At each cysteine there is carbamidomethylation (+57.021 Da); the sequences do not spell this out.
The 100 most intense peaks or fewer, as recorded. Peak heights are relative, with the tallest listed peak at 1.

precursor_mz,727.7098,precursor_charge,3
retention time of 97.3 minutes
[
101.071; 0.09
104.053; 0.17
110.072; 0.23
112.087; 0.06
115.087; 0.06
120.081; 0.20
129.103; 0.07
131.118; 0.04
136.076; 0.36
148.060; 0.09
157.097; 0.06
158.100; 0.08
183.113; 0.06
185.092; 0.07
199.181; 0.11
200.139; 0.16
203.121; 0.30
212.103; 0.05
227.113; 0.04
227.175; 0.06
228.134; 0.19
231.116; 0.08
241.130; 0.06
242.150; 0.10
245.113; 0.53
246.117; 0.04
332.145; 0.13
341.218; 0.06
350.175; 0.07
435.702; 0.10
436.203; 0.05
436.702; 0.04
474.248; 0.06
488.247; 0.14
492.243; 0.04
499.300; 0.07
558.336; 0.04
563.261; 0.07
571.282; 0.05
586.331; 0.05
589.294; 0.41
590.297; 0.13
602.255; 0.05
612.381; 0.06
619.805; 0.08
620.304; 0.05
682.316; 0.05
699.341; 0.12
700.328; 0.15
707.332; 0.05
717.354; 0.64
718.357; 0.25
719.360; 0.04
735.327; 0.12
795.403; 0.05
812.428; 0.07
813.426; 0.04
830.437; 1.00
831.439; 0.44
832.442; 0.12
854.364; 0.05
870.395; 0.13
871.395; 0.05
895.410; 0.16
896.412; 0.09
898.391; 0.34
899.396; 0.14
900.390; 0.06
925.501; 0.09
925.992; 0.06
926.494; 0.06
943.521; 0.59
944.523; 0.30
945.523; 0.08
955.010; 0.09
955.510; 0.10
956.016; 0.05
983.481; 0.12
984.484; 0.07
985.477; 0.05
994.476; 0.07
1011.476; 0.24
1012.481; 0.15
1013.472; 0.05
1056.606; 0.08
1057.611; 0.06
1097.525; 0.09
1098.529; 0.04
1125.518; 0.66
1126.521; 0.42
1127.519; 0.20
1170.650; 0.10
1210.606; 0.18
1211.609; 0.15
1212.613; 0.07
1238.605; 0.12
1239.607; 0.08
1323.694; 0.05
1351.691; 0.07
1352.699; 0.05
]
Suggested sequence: MVSRCTYLNILLQTRSPE
Reliability: very strong
Other contenders: -
Elemental formula: C93H157N27O29S2
Monoisotopic mass: 2180.1082 Da
Precursor mass error: -0.3 ppm
Matched intensity: 84%
Cleavages seen: 14 of 17
From protein: Serine/threonine-protein phosphatase 1 regulatory subunit 10 (PPP1R10, Q96QC0)
Residues: 44-61
Species: Homo sapiens
Annotation: 830.44 = y7+; 1125.52 = b9+; 717.35 = y6+; 943.52 = y8+; 245.11 = y2+; 831.44 = y7+ iso1; 1126.52 = b9+ iso1; 589.29 = y5+; 136.08 = Y immonium; 898.39 = b7+; 944.52 = y8+ iso1; 203.12 = a2+; 718.36 = y6+ iso1; 1011.48 = b8+; 1127.52 = b9+ iso2; 228.13 = internal LN; 1210.61 = a10+; 104.05 = M immonium; 200.14 = internal LN-CO; 1012.48 = b8+ iso1; 700.33 = y6-NH3+; 1211.61 = a10+ iso1; 899.40 = b7+ iso1; 488.25 = y4+; 332.15 = y3+; 870.40 = a7+; 590.30 = y5+ iso1; 983.48 = a8+; 699.34 = y6-H2O+; 1238.61 = b10+; 735.33 = b6+; 832.44 = y7+ iso2; 199.18 = internal IL-CO; 1170.65 = y10+; 242.15 = internal LQ; 925.50 = b15++; 148.06 = y1+; 101.07 = Q immonium; 1097.53 = a9+; 1056.61 = y9+; 1239.61 = b10+ iso1; 231.12 = b2+; 619.81 = b10++; 945.52 = y8+ iso2; 185.09 = internal SP; 812.43 = y7-H2O+; 499.30 = internal LQTR; 1212.61 = a10+ iso2; 984.48 = a8+ iso1; 1351.69 = b11+; 563.26 = b9++; 350.18 = y6-H2O++; 157.10 = internal SP-CO; 474.25 = b4+; 1057.61 = y9+ iso1; 112.09 = R-NH3 immonium; 227.18 = internal IL; 341.22 = internal LNI; 620.30 = b10++ iso1; 871.40 = a7+ iso1; 1323.69 = a11+; 707.33 = a6+; 571.28 = y5-H2O+; 1352.70 = b11+ iso1; 813.43 = y7-H2O+ iso1; 719.36 = y6+ iso2; 246.12 = y2+ iso1; 1098.53 = a9+ iso1; 492.24 = internal TYLN

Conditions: The origin of the sample is Homo sapiens. Sample conditions: material: cells; method: Q Exactive LC-MS/MS. Ion dissociation was performed by HCD.